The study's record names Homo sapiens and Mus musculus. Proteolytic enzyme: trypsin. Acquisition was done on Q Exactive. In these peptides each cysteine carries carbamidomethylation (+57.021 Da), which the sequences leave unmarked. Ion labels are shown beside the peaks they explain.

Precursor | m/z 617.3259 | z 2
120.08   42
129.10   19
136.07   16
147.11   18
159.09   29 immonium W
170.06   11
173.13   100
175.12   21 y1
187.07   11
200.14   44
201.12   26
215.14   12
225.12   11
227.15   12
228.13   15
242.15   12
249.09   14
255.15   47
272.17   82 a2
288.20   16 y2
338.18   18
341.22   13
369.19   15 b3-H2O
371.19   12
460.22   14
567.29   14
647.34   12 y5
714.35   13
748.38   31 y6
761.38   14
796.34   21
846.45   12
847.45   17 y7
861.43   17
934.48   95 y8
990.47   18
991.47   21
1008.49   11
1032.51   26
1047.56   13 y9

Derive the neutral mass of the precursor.
That works out to 1232.637 Da: (m/z − 1.00728) × 2.

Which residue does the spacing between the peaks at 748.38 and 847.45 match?
Gap of 99.07 observed, consistent with residue mass 99.07 for valine (V).

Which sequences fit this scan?
WISVTTEEIR (99%)

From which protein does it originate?
Titin (TTN, Q8WZ42, Homo sapiens), residues 31798 to 31807.

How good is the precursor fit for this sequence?
The calculated value is m/z 617.3273, and the resulting error is -2.3 ppm.